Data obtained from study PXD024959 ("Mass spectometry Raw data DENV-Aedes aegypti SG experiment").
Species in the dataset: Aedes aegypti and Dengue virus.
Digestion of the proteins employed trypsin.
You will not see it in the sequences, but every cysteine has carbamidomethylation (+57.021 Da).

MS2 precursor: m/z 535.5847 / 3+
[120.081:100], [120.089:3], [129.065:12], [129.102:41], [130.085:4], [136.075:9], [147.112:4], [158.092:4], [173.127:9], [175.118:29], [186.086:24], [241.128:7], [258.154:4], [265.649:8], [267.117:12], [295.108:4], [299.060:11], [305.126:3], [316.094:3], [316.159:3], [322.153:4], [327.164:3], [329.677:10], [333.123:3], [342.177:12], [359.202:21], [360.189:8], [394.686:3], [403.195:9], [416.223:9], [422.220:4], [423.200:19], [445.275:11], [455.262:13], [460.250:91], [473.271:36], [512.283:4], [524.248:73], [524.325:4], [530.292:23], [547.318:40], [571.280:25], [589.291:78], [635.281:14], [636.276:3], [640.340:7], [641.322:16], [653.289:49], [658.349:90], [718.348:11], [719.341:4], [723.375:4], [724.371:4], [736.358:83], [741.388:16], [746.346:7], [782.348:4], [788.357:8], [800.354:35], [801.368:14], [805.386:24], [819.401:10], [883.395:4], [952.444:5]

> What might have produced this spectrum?
KGSSIGQM[Oxidation]FETTM[Oxidation]R (prob. 99%)

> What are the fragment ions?
120.081 immonium F, 158.092 y1-17, 175.118 y1, 186.086 int GQ, 258.154 y2-64, 265.649 b6^2, 267.117 int M[Oxidation]F-28, 295.108 int M[Oxidation]F, 305.126 y2-17, 322.153 y2, 329.677 b7^2, 333.123 int GQM[Oxidation], 342.177 b4-18, 359.202 y3-64, 360.189 b4, 394.686 b8-17^2, 403.195 b8^2, 423.200 y3, 445.275 a5, 455.262 b5-18, 460.250 y4-64, 473.271 b5, 512.283 b6-18, 524.248 y4, 530.292 b6, 589.291 y5-64, 635.281 y5-18, 640.340 b7-18, 641.322 b7-17, 653.289 y5, 658.349 b7, 736.358 y6-64, 741.388 b8-64, 782.348 y6-18, 788.357 b8-17, 800.354 y6, 805.386 b8, 883.395 y7-64, 952.444 b9

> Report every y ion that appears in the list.
y1, y2, y3, y4, y5 and y6.

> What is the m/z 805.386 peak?
The peak at m/z 805.386 comes from b8, that is, the first 8 residues (KGSSIGQM), charge 1+.